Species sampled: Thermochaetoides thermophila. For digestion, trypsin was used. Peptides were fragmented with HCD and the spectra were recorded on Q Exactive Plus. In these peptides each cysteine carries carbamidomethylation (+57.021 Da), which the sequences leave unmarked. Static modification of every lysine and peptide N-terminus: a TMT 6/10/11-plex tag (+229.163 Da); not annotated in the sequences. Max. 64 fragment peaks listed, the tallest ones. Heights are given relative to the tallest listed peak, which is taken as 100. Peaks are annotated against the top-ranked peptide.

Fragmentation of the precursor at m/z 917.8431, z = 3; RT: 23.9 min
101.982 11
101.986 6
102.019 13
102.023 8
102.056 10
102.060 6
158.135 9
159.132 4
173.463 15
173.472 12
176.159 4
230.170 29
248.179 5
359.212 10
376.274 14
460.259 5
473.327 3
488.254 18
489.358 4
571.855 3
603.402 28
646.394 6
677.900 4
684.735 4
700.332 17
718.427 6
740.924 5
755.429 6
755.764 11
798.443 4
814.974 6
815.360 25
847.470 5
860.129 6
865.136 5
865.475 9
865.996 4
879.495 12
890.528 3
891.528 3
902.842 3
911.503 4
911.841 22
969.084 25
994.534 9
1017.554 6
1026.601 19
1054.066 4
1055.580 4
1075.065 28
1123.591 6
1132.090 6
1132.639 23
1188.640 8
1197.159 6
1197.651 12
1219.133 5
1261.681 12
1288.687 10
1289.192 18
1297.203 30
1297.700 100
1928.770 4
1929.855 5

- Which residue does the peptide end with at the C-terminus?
  K (lysine).

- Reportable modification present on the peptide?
  Negative.

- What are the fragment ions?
  102.056 (imm. E), 230.170 (whole tag), 359.212 (b1+), 376.274 (y1+), 460.259 (a2+), 488.254 (b2+), 489.358 (y2+), 603.402 (y3+), 700.332 (b4+), 718.427 (y4+), 740.924 (y8++), 755.429 (y13+++), 755.764 (y13+++ isotope), 798.443 (y14+++), 814.974 (b8++), 815.360 (b5+), 847.470 (y5+), 879.495 (b9++), 911.841 (parent-H2O+++), 969.084 (y10++), 994.534 (y6+), 1017.554 (b11++), 1026.601 (y11++), 1075.065 (b12++), 1123.591 (y7+), 1132.090 (b13++), 1132.639 (y13++), 1197.159 (y14++), 1197.651 (y14++ isotope)

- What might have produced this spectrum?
  #1 EEPDDKVKEFEDNLK (0.99)